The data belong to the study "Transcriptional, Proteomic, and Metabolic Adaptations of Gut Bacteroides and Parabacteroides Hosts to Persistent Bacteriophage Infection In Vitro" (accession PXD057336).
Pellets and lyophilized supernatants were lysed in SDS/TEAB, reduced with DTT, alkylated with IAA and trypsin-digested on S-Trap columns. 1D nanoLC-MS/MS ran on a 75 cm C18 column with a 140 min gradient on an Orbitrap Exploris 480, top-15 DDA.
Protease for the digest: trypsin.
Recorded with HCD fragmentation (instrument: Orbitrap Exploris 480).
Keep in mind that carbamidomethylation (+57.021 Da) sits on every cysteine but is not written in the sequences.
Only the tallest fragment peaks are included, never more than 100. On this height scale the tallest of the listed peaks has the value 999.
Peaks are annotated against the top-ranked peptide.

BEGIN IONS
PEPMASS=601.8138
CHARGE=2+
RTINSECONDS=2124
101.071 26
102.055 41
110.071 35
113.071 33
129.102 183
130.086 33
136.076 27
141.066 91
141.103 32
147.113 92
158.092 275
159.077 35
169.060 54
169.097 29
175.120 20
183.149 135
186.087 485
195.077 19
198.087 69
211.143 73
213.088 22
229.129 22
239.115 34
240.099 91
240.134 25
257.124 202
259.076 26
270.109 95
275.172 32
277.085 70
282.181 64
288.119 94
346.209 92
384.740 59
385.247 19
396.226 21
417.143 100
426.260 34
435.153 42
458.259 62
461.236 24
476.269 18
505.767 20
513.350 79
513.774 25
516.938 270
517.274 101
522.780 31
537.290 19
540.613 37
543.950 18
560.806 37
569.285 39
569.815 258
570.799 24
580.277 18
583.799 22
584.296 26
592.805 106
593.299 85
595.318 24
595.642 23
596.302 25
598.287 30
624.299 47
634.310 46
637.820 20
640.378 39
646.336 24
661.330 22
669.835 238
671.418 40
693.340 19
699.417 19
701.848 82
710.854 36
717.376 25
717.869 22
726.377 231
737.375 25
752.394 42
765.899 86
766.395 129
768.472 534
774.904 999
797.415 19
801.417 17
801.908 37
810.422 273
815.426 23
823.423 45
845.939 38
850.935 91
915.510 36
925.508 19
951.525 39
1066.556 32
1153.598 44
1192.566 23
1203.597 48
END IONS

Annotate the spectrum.
768.472  y7
569.815  p-CH4SO 2+
129.102  y1-H2O
592.805  p-H2O 2+
417.143  b4-H2O
270.109  b3-H2O
288.119  b3
147.113  y1
141.066  b2-H2O
593.299  p-NH3 2+
513.350  y4
458.259  y8 2+
384.740  y7 2+
435.153  b4
102.055  Imm-E
671.418  y6
915.510  y8
159.077  b2
426.260  y8-CH4SO 2+
130.086  y1-NH3
522.780  y9 2+
513.774  y9-H2O 2+

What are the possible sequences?
GTEM[Oxidation]PASPIRK
How sure: confident, 99%
Likely co-fragmented peptide: NAAPLANSDKAKYDAQK, 3+, precursor 602.31. Ions: b2 186.087, b3 257.124, y2 275.172, y3 346.209, y4 461.236, y5 624.299, y6 752.394, y8 951.525, y9 1066.556